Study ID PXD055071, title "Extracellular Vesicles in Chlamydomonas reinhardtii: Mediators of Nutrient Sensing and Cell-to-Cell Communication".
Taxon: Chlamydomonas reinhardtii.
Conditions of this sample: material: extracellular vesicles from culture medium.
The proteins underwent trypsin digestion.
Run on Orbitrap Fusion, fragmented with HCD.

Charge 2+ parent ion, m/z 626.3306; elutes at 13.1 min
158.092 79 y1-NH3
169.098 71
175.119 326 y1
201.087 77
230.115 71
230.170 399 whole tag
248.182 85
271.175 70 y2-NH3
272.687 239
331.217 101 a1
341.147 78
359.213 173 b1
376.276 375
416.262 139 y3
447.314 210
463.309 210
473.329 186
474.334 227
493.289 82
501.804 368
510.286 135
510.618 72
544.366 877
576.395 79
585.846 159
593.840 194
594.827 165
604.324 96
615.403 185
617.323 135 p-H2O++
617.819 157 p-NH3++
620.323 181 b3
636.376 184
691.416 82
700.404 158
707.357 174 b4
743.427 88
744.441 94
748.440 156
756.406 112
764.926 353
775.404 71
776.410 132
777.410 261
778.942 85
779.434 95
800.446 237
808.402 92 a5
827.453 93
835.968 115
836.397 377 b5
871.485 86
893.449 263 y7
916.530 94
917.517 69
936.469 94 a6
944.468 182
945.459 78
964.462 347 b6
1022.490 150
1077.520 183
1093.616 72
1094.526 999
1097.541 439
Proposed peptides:
- [TMT6plex]-EFNSEQLR (99%)
Modifications: a TMT 6/10/11-plex tag on the N-terminus; Chemical formula: C51[13C]4H87N14[15N]O18; Calculated monoisotopic mass: 1250.6458 Da; Precursor error: +0.7 ppm; Share of listed intensity explained: 26%; Cleavages seen: 6 of 7; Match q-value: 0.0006; Observed mass: 1250.647 Da; Order not fixed by the main ion series: F2-N3